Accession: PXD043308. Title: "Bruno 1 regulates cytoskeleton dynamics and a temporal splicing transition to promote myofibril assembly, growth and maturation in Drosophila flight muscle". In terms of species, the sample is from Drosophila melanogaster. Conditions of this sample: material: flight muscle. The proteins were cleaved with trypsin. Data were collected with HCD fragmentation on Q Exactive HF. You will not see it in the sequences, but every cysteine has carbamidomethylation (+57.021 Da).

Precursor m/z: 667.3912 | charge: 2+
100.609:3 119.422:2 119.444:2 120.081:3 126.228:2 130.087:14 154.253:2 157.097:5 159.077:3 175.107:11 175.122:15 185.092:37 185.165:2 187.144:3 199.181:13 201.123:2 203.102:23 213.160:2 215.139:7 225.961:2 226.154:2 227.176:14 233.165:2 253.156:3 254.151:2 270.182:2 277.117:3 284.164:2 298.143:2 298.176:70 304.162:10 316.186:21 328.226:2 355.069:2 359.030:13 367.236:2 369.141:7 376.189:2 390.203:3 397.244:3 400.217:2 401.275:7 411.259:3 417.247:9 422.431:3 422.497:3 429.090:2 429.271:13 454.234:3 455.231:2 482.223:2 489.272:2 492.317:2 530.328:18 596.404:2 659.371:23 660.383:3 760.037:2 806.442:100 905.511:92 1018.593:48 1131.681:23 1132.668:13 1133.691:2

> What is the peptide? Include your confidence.
TTLLVFEILER
Estimated probability: 0.99

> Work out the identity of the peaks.
175.12: y1 +R
304.16: y2 +E
417.25: y3 +L
530.33: y4 +I
659.37: y5 +E
806.44: y6 +F
905.51: y7 +V
1018.59: y8 +L
1131.68: y9 +L
203.10: b2 +TT
316.19: b3 +L
429.27: b4 +L
400.22: y3-17
185.09: b2-18
298.18: b3-18
411.26: b4-18
175.11: a2
401.28: a4
185.17: int. LV-28
187.14: int. TL-28
199.18: int. LL-28
213.16: int. LV
215.14: int. TL
227.18: int. LL
277.12: int. FE
328.23: int. TLL
376.19: int. VFE
390.20: int. FEI
489.27: int. LVFE
120.08: imm. F